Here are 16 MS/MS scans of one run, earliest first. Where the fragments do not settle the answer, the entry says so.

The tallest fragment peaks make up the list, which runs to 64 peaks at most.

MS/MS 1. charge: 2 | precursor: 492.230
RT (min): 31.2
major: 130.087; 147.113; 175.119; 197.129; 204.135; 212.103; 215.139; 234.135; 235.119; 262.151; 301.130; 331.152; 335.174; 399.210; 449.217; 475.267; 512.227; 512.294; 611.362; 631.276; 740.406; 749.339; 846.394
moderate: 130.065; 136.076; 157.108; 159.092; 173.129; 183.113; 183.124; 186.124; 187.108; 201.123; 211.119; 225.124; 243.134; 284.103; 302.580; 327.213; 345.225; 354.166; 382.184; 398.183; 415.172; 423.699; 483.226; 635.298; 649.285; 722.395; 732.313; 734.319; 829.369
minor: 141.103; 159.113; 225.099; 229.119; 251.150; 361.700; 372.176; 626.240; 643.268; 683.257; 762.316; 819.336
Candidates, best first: {"HPNWNMGK": "99%"}
Molecular formula: C43H62N14O11S
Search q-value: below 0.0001
Protein match: 1-deoxy-D-xylulose-5-phosphate reductoisomerase (KK1_027159, A0A151S841)
What each peak is: 130.087 is y1-17, 147.113 is y1, 159.092 is Imm-W, 186.124 is y2-18, 187.108 is y2-17, 204.135 is y2, 235.119 is b2, 331.152 is b3-18, 335.174 is y3, 398.183 is int. PNW, 415.172 is int. NWN, 423.699 is y7(2+), 449.217 is y4, 483.226 is parent-18(2+), 512.227 is int. PNWN, 631.276 is b5-18, 635.298 is y5, 643.268 is int. PNWNM, 649.285 is b5, 732.313 is y6-17, 749.339 is y6, 762.316 is b6-18, 819.336 is b7-18, 829.369 is y7-17, 846.394 is y7

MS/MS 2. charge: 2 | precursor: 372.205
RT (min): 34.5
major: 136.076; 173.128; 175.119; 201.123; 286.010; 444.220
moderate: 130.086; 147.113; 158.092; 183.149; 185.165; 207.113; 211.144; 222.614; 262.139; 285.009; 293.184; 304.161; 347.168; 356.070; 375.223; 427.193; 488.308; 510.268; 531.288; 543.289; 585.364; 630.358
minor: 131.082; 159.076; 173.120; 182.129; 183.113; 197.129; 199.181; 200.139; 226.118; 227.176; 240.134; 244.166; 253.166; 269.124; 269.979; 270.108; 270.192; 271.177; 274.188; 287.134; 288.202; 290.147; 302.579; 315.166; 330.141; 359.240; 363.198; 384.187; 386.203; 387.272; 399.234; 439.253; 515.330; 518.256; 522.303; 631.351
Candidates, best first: {"SLVPGDR": "85%", "another sequence or form": "15%"}
Molecular formula: C31H54N10O11
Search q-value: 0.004
Protein match: L-idonate 5-dehydrogenase (KK1_040057, A0A151R8H8)
What each peak is: 158.092 is y1-17, 173.128 is a2, 175.119 is y1, 183.113 is b2-18, 197.129 is int. VP, 201.123 is b2, 222.614 is y4(2+), 270.108 is int. PGD, 290.147 is y2, 330.141 is y3-17, 347.168 is y3, 363.198 is parent-18(2+), 427.193 is y4-17, 444.220 is y4, 543.289 is y5

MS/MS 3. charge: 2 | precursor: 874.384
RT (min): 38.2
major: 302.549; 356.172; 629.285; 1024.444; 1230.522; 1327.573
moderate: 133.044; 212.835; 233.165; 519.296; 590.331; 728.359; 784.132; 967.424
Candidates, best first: not identified

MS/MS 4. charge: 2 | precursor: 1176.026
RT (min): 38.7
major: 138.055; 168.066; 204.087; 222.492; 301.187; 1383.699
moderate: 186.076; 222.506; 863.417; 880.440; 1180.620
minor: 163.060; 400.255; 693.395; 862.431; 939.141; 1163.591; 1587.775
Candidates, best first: none found

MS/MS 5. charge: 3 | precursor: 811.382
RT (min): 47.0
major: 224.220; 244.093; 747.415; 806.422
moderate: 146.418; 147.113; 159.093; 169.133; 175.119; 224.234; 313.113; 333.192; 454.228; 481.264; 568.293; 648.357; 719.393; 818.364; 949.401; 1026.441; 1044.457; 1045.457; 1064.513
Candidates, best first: {"EKDGGVEAEEPVQEESASSEVVK": "90%"}
Molecular formula: C100H162N26O44
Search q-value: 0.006
Protein match: C2 NT-type domain-containing protein (KK1_015955, A0A151T348)
What each peak is: 147.113 is y1, 454.228 is int. EPVQ, 648.357 is y6, 719.393 is y7, 806.422 is y8, 1026.441 is b10-18, 1044.457 is b10, 1064.513 is y10

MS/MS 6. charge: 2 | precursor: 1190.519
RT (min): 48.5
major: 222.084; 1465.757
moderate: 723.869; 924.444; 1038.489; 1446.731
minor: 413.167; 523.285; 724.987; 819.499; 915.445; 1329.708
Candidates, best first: {"[Acetyl]-SGPEC[Carbamidomethyl]C[Carbamidomethyl]SNPPTLNPSGGAGHVDK": "60%", "another sequence or form": "40%"}
What each peak is: 413.167 is b4, 523.285 is int. PPTLN, 723.869 is y15(2+), 924.444 is y10, 1038.489 is y11, 1446.731 is y15

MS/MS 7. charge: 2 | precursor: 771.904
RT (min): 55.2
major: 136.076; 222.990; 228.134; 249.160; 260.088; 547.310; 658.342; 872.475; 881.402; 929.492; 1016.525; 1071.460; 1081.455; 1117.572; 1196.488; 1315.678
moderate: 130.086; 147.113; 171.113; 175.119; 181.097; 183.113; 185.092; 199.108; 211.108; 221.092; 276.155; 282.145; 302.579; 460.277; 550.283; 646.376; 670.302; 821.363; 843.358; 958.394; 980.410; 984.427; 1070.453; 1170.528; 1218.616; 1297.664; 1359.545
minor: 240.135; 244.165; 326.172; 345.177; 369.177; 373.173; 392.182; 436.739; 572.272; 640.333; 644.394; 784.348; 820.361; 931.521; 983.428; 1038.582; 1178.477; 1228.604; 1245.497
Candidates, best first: {"INPTTSGPEVSALEK": "99%"}
Molecular formula: C66H111N17O25
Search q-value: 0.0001
What each peak is: 130.086 is y1-17, 147.113 is y1, 211.108 is b2-17, 228.134 is b2, 276.155 is y2, 326.172 is int. PEV, 436.739 is y8(2+), 460.277 is y4, 547.310 is y5, 550.283 is y11-18(2+), 646.376 is y6, 658.342 is y13(2+), 872.475 is y8, 929.492 is y9, 1016.525 is y10, 1117.572 is y11, 1218.616 is y12, 1297.664 is y13-18, 1315.678 is y13

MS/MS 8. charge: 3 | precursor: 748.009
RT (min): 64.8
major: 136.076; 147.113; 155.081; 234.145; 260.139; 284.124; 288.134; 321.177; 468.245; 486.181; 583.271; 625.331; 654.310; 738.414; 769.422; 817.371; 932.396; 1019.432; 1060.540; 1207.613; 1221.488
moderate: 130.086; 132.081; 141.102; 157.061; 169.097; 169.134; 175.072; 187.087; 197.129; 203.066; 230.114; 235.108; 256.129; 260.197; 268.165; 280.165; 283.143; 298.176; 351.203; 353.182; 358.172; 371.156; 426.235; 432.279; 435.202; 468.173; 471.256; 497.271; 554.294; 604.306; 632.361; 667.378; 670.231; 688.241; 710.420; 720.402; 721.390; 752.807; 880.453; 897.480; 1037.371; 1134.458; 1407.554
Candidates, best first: {"APVTQQLPGESDSDYADFSSK": "99%"}
Molecular formula: C96H144N24O38
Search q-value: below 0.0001
Protein match: NAD-dependent epimerase/dehydratase domain-containing protein (KK1_010573, A0A151TWC4)
What each peak is: 130.086 is y1-17, 136.076 is Imm-Y, 141.102 is a2, 147.113 is y1, 155.081 is int. PG, 157.061 is int. SS-18, 169.097 is b2, 169.134 is int. PV-28, 175.072 is int. SS, 197.129 is int. PV, 203.066 is int. SD, 230.114 is int. TQ, 234.145 is y2, 235.108 is int. YA, 268.165 is b3, 280.165 is int. PVT-18, 284.124 is int. PGE, 298.176 is int. PVT, 321.177 is y3, 351.203 is b4-18, 358.172 is int. TQQ, 371.156 is int. PGES, 426.235 is int. PVTQ, 468.245 is y4, 471.256 is int. TQQL, 486.181 is int. PGESD, 497.271 is b5, 554.294 is int. PVTQQ, 583.271 is y5, 625.331 is b6, 654.310 is y6, 667.378 is int. PVTQQL, 710.420 is a7, 720.402 is b7-18, 721.390 is b7-17, 738.414 is b7, 752.807 is y14(2+), 817.371 is y7, 932.396 is y8, 1019.432 is y9, 1134.458 is y10, 1221.488 is y11, 1407.554 is y13
Further peaks fit a co-eluting peptide: TWFYQHAETALK (2+, m/z 747.87): 260.197 is y2, 288.134 is b2, 432.279 is y4, 435.202 is b3, 632.361 is y6, 769.422 is y7, 897.480 is y8, 1060.540 is y9, 1207.613 is y10

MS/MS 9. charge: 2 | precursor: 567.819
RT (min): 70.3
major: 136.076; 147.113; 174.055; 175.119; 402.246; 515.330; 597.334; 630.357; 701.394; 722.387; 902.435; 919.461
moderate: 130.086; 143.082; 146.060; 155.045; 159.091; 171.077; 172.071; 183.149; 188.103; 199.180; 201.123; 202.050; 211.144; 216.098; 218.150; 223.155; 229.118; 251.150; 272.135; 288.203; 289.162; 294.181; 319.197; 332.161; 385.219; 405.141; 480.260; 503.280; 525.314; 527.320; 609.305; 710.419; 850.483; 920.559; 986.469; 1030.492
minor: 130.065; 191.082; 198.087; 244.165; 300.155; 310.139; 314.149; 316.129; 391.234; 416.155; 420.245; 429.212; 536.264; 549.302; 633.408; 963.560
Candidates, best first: {"GNIKIEWFK": "98%"}
Molecular formula: C55H83N13O13
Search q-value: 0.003
Protein match: acetate--CoA ligase (KK1_043678, A0A151QY83)
What each peak is: 130.086 is y1-17, 147.113 is y1, 155.045 is b2-17, 159.091 is Imm-W, 172.071 is b2, 294.181 is y2, 480.260 is y3, 609.305 is y4, 722.387 is y5, 850.483 is y6, 963.560 is y7

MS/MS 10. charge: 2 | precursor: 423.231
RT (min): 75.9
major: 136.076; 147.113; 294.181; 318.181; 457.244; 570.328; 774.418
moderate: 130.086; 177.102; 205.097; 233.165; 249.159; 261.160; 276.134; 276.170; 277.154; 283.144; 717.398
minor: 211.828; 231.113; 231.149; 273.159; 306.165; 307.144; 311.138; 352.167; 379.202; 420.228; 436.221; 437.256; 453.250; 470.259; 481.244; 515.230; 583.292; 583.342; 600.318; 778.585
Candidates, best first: unknown

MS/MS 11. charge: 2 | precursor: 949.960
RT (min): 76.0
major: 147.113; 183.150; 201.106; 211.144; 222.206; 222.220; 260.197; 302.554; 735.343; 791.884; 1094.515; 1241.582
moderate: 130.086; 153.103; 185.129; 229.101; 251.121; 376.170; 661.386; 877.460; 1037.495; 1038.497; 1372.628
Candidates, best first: no confident match

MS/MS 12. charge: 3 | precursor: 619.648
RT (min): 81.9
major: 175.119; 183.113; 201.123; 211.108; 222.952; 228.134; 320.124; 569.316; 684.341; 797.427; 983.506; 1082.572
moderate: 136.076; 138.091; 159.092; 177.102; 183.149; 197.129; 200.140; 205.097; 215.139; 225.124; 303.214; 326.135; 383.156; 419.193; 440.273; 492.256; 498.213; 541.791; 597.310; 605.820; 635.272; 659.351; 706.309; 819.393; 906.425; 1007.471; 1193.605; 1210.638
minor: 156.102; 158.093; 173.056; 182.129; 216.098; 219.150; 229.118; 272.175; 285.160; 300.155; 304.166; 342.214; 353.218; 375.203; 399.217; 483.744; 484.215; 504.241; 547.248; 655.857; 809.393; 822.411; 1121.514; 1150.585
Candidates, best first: no reliable match

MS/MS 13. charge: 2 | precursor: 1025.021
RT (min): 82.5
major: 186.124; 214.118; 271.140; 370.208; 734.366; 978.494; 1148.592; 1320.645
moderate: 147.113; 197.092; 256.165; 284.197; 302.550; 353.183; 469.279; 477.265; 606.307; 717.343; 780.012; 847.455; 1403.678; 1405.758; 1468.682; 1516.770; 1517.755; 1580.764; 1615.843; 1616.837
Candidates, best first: {"NVGVVLM[Oxidation]GDGLMIQEGSSVK": "99%"}
Molecular formula: C86H149N23O30S2
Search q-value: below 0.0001
What each peak is: 147.113 is y1, 186.124 is a2, 197.092 is b2-17, 214.118 is b2, 256.165 is int. VGV, 271.140 is b3, 353.183 is b4-17, 370.208 is b4, 469.279 is b5, 477.265 is y5, 606.307 is y6, 717.343 is y7-17, 734.366 is y7, 847.455 is y8, 978.494 is y9, 1148.592 is y11, 1320.645 is y13, 1403.678 is y14-64, 1516.770 is y15-64, 1580.764 is y15, 1615.843 is y16-64, 1616.837 is y16-64 isotope

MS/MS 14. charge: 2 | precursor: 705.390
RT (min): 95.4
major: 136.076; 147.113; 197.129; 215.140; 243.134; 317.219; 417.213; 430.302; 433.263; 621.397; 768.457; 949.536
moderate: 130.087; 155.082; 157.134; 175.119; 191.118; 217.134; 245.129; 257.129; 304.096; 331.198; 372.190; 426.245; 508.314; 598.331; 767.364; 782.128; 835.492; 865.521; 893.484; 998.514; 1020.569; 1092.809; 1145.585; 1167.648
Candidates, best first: {"ELFANEYILGLK": "95%"}
Molecular formula: C67H104N14O19
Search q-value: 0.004
Protein match: Coatomer subunit delta (KK1_008329, A0A151TPY4)
What each peak is: 130.087 is y1-17, 136.076 is Imm-Y, 147.113 is y1, 215.140 is a2, 243.134 is b2, 317.219 is y3, 372.190 is b3-18, 430.302 is y4, 835.492 is y7, 949.536 is y8, 1020.569 is y9, 1167.648 is y10

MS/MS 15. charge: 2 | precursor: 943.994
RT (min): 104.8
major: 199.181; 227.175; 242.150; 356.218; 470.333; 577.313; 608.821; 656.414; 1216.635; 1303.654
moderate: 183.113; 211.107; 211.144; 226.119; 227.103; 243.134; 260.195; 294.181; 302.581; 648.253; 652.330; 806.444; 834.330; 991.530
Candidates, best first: {"LIEVEPEEYEWPLLK": "90%"}
Molecular formula: C90H135N17O27
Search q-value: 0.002
Protein match: Uncharacterized protein (KK1_010032, A0A151TUR6)
What each peak is: 199.181 is a2, 211.144 is int. PL, 227.103 is int. EP, 227.175 is b2, 243.134 is int. IE, 260.195 is y2, 356.218 is b3, 470.333 is y4, 648.253 is int. PEEYE, 652.330 is y10(2+), 656.414 is y5, 834.330 is int. PEEYEW, 1303.654 is y10

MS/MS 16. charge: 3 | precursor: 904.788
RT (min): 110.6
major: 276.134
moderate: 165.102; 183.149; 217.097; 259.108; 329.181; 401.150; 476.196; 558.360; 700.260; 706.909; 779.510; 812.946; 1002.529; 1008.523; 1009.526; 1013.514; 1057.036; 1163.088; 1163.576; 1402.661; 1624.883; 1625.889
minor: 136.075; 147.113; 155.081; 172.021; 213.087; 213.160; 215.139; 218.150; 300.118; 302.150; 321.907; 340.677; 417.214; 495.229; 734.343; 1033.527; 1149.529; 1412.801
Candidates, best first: unassigned

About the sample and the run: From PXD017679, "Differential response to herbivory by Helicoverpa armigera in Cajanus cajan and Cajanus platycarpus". Organism: Cajanus cajan. Sample details: material: leaf. Protein digestion was performed with trypsin. Run on Q Exactive HF.